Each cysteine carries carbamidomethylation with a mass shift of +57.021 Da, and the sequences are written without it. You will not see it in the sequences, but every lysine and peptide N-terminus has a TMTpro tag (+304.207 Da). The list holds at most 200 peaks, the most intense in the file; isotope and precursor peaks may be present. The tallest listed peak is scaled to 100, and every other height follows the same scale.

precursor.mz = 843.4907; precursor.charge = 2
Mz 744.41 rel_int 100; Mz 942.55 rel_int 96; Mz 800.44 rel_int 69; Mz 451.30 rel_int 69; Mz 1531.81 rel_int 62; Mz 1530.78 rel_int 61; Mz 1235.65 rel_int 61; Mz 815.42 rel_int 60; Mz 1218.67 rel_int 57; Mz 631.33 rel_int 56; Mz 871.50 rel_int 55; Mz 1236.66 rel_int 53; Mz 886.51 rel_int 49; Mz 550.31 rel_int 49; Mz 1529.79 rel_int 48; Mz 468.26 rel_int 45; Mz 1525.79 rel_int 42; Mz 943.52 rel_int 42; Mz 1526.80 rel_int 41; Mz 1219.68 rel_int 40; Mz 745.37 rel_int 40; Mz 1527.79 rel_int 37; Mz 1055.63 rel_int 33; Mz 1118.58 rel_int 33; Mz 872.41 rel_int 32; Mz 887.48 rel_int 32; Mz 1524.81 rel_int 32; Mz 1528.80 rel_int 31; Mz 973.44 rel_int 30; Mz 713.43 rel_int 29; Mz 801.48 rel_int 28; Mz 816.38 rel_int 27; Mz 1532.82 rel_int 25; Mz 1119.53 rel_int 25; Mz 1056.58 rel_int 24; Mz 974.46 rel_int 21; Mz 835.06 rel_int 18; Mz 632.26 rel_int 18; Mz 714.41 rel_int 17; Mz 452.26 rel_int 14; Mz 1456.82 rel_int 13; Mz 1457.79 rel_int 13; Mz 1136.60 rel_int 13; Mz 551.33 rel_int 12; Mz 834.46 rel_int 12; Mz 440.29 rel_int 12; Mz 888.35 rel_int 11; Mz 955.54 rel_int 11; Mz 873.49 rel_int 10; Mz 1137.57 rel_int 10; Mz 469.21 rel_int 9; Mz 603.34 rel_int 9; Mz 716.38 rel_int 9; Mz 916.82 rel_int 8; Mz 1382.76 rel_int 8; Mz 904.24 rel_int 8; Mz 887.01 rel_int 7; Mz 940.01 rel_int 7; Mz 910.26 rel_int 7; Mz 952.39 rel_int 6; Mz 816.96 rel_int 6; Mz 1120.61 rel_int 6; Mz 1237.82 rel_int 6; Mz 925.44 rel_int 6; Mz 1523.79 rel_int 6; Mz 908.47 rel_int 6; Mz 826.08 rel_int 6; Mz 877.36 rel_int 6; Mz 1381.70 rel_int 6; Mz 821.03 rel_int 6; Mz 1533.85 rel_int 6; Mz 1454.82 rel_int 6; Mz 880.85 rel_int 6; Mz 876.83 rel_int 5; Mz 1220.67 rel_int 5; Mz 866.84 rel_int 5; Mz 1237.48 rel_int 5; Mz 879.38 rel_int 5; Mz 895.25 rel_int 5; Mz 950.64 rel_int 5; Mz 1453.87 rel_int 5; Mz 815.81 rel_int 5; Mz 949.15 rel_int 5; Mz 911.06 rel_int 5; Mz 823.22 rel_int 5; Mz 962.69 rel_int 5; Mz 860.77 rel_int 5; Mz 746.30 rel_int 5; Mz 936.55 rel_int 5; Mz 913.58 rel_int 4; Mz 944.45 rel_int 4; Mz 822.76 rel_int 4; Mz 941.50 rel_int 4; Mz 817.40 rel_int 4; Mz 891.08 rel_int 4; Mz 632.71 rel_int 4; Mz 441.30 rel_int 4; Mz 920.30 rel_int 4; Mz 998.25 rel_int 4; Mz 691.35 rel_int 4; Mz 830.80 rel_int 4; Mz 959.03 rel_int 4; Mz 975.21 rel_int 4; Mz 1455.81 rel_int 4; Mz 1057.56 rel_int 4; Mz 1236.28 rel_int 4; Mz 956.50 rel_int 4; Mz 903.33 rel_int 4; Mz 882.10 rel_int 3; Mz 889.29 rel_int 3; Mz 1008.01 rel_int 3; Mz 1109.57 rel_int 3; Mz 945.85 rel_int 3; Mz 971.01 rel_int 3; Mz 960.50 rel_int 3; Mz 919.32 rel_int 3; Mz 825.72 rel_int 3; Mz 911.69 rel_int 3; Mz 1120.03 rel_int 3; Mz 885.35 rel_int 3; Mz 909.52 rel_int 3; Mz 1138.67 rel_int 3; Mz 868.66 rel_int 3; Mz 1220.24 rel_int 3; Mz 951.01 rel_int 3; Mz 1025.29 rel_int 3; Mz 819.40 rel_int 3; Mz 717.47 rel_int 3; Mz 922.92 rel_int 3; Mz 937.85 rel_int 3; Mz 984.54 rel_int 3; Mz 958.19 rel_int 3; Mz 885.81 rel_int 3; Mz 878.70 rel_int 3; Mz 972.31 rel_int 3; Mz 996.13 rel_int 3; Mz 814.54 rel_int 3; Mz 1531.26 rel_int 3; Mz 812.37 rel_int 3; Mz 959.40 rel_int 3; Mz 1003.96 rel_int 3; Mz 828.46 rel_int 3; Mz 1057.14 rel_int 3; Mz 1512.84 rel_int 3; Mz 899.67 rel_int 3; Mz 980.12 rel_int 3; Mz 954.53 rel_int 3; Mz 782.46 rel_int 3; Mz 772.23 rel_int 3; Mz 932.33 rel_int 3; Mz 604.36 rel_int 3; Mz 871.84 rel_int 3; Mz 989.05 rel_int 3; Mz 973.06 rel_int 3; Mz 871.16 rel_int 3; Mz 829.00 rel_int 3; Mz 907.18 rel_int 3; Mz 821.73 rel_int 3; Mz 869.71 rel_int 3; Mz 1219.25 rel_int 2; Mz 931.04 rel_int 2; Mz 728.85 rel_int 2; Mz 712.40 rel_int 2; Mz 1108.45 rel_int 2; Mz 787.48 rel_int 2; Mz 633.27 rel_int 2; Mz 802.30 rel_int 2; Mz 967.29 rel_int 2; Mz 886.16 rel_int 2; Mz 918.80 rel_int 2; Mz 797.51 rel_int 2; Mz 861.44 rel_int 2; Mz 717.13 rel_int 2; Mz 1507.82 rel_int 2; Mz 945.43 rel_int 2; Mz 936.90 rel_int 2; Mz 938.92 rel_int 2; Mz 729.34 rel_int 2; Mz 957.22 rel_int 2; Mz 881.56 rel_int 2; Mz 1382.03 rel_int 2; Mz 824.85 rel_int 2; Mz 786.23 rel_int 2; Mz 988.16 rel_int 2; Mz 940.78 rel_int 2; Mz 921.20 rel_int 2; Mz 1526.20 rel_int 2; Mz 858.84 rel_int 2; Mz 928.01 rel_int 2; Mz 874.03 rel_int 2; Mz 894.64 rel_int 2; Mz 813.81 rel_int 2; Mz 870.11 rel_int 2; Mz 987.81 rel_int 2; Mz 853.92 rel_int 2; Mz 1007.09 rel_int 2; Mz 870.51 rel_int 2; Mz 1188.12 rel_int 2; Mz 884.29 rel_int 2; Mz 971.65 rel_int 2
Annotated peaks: y1 = 451.30, y2 = 550.31, y3 = 713.43, y4 = 800.44, y5 = 871.50, y6 = 942.55, y7 = 1055.63, y8 = 1218.67, b1 = 468.26, b2 = 631.33, b3 = 744.41, b4 = 815.42, b5 = 886.51, b6 = 973.44, b7 = 1136.60, b8 = 1235.65, y4-H2O = 782.46, b6-H2O = 955.54, b7-H2O = 1118.58, a1 = 440.29, a2 = 603.34, a3 = 716.38, prec-H2O 2+ = 834.46, y1 13C = 452.26, b1 13C = 469.21, y2 13C = 551.33, b2 13C = 632.26, y3 13C = 714.41, b3 13C = 745.37, y4 13C = 801.48, y6 13C = 943.52, b6-H2O 13C = 956.50, b6 13C = 974.46, y7 13C = 1056.58, b7-H2O 13C = 1119.53, b7 13C = 1137.57
Best hit: YYIAASYVK, near certain, 99%
Formula: C69[13C]14H126N12[15N]4O20
Calculated mass: 1684.9685 Da
Precursor mass error: -1.0 ppm
Explained intensity: 52%
Cleavages seen: 8 of 8
Observed mass: 1684.967 Da

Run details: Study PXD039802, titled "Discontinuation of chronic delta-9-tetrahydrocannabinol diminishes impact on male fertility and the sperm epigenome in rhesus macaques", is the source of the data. The analysed material came from Macaca mulatta. Sample details: run type: fraction series; material: seminal fluid; mixed conditions: pre-THC, moderate THC, heavy THC and post-discontinuation samples plus pooled reference. The enzyme used for digestion was trypsin. The instrument was Orbitrap Fusion. MS2 resolution: low (0.5 m/z tolerance).